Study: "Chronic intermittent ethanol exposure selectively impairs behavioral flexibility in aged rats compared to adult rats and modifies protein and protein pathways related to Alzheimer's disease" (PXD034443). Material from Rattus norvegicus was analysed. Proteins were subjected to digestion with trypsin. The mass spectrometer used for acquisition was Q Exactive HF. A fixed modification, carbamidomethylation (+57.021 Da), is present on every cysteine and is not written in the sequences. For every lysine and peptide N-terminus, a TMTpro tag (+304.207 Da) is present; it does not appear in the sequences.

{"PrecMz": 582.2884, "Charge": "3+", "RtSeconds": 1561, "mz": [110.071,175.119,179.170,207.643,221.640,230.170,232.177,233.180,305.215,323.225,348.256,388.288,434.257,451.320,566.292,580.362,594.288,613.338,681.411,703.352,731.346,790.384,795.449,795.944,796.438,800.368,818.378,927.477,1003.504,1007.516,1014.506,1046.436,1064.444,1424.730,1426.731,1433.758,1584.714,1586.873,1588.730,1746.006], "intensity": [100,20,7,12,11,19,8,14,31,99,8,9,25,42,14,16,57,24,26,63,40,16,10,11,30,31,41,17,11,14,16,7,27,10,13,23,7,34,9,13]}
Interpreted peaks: 110.071 = immonium H; 305.215 = intact tag; 434.257 = b1; 451.320 = y1; 566.292 = a2; 580.362 = y2; 594.288 = b2; 681.411 = y3; 703.352 = a3; 731.346 = b3; 790.384 = a4; 796.438 = y4; 800.368 = b4-18; 818.378 = b4; 927.477 = y5; 1014.506 = y6; 1046.436 = b6-18; 1064.444 = b6
Interpretation: ECHSMDTEK
P(correct): 0.99
Not ruled out: none
Precursor mass error: +1.0 ppm
Matched intensity: 61%
Backbone bonds with an ion: 8 of 8
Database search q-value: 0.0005